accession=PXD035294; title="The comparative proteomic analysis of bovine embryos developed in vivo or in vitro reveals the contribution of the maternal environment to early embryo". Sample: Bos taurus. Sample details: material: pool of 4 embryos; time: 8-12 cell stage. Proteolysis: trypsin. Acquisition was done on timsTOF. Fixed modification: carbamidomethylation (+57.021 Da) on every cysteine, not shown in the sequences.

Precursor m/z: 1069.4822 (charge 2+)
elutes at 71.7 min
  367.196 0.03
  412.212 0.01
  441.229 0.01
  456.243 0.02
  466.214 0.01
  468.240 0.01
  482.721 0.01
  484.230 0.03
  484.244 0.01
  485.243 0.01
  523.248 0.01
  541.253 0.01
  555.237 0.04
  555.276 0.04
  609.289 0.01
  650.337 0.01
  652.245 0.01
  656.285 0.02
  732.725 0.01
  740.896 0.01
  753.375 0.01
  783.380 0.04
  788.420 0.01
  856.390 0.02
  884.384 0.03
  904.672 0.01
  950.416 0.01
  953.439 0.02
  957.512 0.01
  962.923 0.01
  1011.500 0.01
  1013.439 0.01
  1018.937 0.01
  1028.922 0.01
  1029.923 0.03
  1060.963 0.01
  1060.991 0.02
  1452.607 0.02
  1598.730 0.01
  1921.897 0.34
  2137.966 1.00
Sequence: TDPGLGDDIENEVDISTYGK
Probability correct: 0.99
Mods: none; Chemical formula: C90H140N22O38; Precursor error: -9.4 ppm; Matched intensity: 83%; Bonds covered: 11 of 19; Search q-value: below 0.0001; Protein: Kinesin-like protein KIF20A (KIF20A, Q29RT6); Protein positions: 540-559; Organism: Bos taurus; Measured neutral mass: 2136.950 Da; Order taken from the database: T1-D2, P3-L5, D8-I9, E12-V13, D14-I15, Y18-K20
Matched peaks:
  367.196 0.03 y3
  412.212 0.01 unassigned
  441.229 0.01 unassigned
  456.243 0.02 a5
  466.214 0.01 unassigned
  468.240 0.01 y4
  482.721 0.01 unassigned
  484.230 0.03 unassigned
  484.244 0.01 b5
  485.243 0.01 unassigned
  523.248 0.01 b6-H2O
  541.253 0.01 b6
  555.237 0.04 int PGLGDD
  555.276 0.04 y5
  609.289 0.01 unassigned
  650.337 0.01 unassigned
  652.245 0.01 unassigned
  656.285 0.02 b7
  732.725 0.01 unassigned
  740.896 0.01 unassigned
  753.375 0.01 unassigned
  783.380 0.04 y7
  788.420 0.01 unassigned
  856.390 0.02 unassigned
  884.384 0.03 b9
  904.672 0.01 unassigned
  950.416 0.01 unassigned
  953.439 0.02 unassigned
  957.512 0.01 unassigned
  962.923 0.01 unassigned
  1011.500 0.01 y9
  1013.439 0.01 b10
  1018.937 0.01 unassigned
  1028.922 0.01 unassigned
  1029.923 0.03 unassigned
  1060.963 0.01 unassigned
  1060.991 0.02 precursor-NH3^2
  1452.607 0.02 b14-H2O
  1598.730 0.01 unassigned
  1921.897 0.34 y18
  2137.966 1.00 precursor